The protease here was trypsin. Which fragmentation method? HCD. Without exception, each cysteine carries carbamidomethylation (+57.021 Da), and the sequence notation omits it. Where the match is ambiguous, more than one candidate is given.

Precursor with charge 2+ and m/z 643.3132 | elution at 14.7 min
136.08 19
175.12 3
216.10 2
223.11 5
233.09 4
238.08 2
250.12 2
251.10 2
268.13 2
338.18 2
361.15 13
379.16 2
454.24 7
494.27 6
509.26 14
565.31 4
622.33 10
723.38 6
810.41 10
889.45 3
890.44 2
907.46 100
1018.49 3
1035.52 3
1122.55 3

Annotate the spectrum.
136.08	Imm-Y
175.12	y1+
216.10	SQ internal
223.11	a2+
233.09	b2-H2O+
251.10	b2+
338.18	y2+
361.15	b3-H2O+
379.16	b3+
454.24	y9++
494.27	y4+
509.26	y10-H2O++
565.31	y5+
622.33	y6+
723.38	y7+
810.41	y8+
889.45	y9-H2O+
890.44	y9-NH3+
907.46	y9+
1018.49	y10-NH3+
1035.52	y10+
1122.55	y11+

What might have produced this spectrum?
YSQPSTGAGVYR, probability 99%

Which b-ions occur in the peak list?
b2 and b3.

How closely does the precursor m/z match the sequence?
Calculated m/z: 643.3122; error: +1.5 ppm.

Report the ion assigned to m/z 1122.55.
That peak, m/z 1122.55, is y11+: the last 11 residues (SQPSTGAGVYR), charge 1+.

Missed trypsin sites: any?
Zero.